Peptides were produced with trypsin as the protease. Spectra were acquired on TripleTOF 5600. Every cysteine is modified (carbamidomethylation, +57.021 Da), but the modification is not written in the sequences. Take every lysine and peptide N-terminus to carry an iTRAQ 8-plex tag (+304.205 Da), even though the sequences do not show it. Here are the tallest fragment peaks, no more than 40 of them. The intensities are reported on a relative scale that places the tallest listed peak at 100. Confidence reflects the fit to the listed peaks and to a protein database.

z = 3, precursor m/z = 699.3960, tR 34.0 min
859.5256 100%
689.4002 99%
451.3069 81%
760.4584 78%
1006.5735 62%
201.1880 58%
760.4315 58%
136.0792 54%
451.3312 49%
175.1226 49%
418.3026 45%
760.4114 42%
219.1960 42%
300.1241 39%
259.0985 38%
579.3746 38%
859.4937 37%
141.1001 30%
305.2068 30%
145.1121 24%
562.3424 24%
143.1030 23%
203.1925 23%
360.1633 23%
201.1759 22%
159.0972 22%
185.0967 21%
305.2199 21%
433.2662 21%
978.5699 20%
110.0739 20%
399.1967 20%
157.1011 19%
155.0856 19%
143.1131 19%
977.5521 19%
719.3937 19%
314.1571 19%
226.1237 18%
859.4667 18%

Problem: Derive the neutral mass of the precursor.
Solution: 2095.166 Da, the result of (m/z minus 1.00728) times 3.

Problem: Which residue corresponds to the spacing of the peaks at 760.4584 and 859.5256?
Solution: Gap of 99.0672 observed, consistent with residue mass 99.0684 for valine (V).

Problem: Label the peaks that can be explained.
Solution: 579.37 is y2 +QK, 977.55 is y6, 418.30 is b1 +I, 689.40 is b4 +GVD, 760.46 is b5 +A, 859.53 is b6 +V, 1006.57 is b7 +F, 562.34 is y2-NH3

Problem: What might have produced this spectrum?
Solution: IGVDAVFLPSDVQK (99%)